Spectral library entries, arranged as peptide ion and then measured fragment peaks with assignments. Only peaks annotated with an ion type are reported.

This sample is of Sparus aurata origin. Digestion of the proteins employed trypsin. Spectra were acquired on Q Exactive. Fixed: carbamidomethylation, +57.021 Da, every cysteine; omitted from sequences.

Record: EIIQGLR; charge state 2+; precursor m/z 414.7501
86.096(100.0%) "imm L/I"; 215.138(27.2%) "a2";
473.280(22.2%) "y4"; 345.222(20.1%) "y3";
586.363(18.5%) "y5"; 175.118(17.6%) "y1";
102.055(9.0%) "a1"; 84.044(8.6%) "imm E-H2O";
456.253(8.5%) "y4-NH3"; 101.071(6.4%) "imm Q";
288.201(6.2%) "y2"; 243.132(5.6%) "b2";
158.091(4.3%) "y1-NH3"; 225.122(2.8%) "b2-H2O";
293.685(2.7%) "y5++"; 455.269(2.5%) "y4-H2O";
328.193(2.0%) "y3-NH3"; 112.086(1.7%) "imm R-NH3"
How sure: confident

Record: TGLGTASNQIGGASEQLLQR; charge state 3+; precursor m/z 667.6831
1058.555(100.0%) "y10"; 873.476(33.6%) "y7";
657.401(27.9%) "y5"; 830.396(24.5%) "b9";
416.260(23.6%) "y3"; 175.118(22.7%) "y1";
529.344(21.4%) "y4"; 228.133(20.7%) "int GLG";
1001.533(19.0%) "y9"; 303.176(18.9%) "y2";
812.385(12.3%) "b9-H2O"; 159.076(11.5%) "b2";
272.159(11.4%) "b3"; 216.097(11.4%) "int GAS";
483.255(11.2%) "b6-H2O"; 813.377(10.2%) "b9-NH3";
254.149(9.1%) "b3-H2O"; 1040.540(8.0%) "y10-H2O";
944.511(7.8%) "y8"
How sure: confident